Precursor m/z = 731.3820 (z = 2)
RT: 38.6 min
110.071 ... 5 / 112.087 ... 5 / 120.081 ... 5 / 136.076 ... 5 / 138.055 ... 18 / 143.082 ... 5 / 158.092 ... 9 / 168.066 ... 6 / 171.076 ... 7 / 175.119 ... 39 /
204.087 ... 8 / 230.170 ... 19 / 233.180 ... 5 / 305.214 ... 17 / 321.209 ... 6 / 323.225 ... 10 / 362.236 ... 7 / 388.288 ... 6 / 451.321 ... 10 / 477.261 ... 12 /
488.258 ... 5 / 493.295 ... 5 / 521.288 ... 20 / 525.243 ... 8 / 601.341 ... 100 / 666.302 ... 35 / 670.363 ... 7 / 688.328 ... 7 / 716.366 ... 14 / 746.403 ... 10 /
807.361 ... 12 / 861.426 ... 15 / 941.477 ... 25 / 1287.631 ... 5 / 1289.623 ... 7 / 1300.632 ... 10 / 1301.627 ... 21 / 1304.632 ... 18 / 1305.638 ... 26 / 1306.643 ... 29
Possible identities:
#1 [+304.2071]-SEPQN[+0.9840]LGGAAGR (prob. 0.70)
Peaks accounted for:
immonium R-NH3	112.087
internal-AA	143.082
y1-NH3+	158.092
y1+	175.119
cleaved tag	305.214
y6+	488.258
a2+	493.295
b2+	521.288
y7+	601.341
y8+	716.366
b4+	746.403
b5+	861.426
y10+	941.477

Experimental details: The sample was prepared from Homo sapiens. Digestion protease: trypsin. Peptides were fragmented with HCD and the spectra were recorded on Orbitrap Exploris 480.